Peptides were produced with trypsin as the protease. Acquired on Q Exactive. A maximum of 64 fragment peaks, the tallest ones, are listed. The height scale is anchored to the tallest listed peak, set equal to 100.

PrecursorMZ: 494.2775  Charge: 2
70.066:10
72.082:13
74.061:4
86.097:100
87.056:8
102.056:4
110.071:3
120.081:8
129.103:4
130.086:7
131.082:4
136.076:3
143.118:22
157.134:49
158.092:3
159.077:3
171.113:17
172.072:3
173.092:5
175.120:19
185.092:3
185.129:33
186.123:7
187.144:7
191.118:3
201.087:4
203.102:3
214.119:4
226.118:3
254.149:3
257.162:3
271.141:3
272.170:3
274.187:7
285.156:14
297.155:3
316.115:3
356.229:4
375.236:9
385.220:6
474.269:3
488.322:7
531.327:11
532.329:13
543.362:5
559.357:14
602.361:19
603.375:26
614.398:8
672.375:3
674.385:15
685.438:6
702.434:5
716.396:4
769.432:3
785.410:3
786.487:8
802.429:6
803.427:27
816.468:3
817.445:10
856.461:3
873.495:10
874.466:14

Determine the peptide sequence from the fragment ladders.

Charge 2+ and m/z 494.2775 put the neutral mass of the precursor at 986.540 Da.

y ions, from the C-terminus, starting at water plus a proton (19.018):
y1 175.120: +156.102 = R
y2 274.187: +99.067 = V
y3 375.236: +101.049 = T
y4 488.322: +113.086 = L/I
y5 559.357: +71.035 = A
y6 674.385: +115.028 = D
y7 803.427: +129.042 = E
y8 874.466: +71.039 = A
What is left from the last y ion to MH+: 113.08 = L/I

Sequence matched: LAEDALTVR (theoretical mass 986.540 Da). Telling L from I takes more than these masses.

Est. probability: 99%
Annotation:
86.097	imm. L/I
157.134	a_2
185.129	b_2
803.427	y_7
175.120	y_1
674.385	y_6
874.466	y_8
559.357	y_5
72.082	imm. V
375.236	y_3
488.322	y_4
274.187	y_2
173.092	internal-AE-CO
74.061	imm. T
201.087	internal-AE
102.056	imm. E
257.162	y_2-NH3
785.410	y_7-H2O
856.461	y_8-H2O
316.115	internal-AED
158.092	y_1-NH3